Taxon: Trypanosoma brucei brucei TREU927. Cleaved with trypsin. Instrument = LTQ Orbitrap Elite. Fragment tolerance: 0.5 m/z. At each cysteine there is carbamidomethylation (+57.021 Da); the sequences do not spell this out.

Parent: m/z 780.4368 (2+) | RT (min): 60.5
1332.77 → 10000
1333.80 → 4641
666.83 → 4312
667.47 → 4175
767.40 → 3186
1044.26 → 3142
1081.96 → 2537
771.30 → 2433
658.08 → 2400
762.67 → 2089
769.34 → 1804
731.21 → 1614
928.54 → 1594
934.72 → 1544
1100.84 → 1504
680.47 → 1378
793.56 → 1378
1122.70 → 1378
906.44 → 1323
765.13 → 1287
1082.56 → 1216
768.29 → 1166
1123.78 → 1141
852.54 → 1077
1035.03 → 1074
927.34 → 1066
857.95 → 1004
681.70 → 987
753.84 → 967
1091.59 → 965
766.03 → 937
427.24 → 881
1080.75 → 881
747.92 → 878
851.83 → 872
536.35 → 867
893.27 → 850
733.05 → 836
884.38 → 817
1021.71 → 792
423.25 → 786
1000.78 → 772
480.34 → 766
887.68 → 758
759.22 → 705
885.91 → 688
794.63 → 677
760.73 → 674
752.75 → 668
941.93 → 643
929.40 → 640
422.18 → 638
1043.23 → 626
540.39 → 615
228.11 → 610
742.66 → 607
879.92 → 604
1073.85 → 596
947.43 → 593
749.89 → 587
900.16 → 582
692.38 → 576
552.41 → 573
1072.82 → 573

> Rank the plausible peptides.
VKPLTDILAEFEGK
Assignment confidence: 99%

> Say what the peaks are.
1332.77 = y12, 1333.80 = y12+i, 666.83 = y12²⁺, 767.40 = b7, 658.08 = y12-H2O²⁺, 731.21 = y13²⁺, 934.72 = b9-NH3, 680.47 = y6, 793.56 = y7, 1122.70 = y10, 906.44 = y8, 768.29 = b7+i, 1123.78 = y10+i, 1080.75 = b10, 1021.71 = y9, 480.34 = y4, 794.63 = y7+i, 228.11 = b2

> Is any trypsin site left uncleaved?
No.

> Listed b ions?
b2, b7 and b10.

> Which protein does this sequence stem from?
2-oxoglutarate dehydrogenase subunit, putative (Tb11.47.0004, Q387A7), residues 296 to 309.